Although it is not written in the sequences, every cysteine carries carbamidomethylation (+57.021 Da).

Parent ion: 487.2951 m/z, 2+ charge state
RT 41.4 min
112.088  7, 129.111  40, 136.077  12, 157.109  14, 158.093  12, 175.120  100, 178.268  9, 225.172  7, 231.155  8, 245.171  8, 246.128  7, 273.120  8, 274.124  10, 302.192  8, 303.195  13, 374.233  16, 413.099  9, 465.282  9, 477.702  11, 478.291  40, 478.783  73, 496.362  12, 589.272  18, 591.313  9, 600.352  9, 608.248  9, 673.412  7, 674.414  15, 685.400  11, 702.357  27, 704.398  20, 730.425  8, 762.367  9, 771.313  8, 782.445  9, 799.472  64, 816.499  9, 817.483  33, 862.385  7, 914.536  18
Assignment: RIIISTDR
Reliability: 99%
Mods: none; Theoretical neutral mass: 972.5716 Da; Mass error: +4.1 ppm; Explained intensity: 56%; Bonds covered: 5 of 7; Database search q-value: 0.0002
Assigned peaks:
| m/z | ion |
|---|---|
| 175.120 | y1 |
| 478.783 | p-17^2 |
| 799.472 | b7 |
| 478.291 | p-18^2 |
| 817.483 | y7 |
| 704.398 | y6 |
| 157.109 | y1-18 |
| 158.093 | y1-17 |
| 496.362 | b4 |
| 782.445 | b7-17 |
| 591.313 | y5 |
| 273.120 | y2-17 |
| 112.088 | imm(R-17) |

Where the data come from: Species: Rhizobium etli CFN 42. Peptides were generated by digestion with trypsin. Spectra from LTQ, fragmentation method HCD.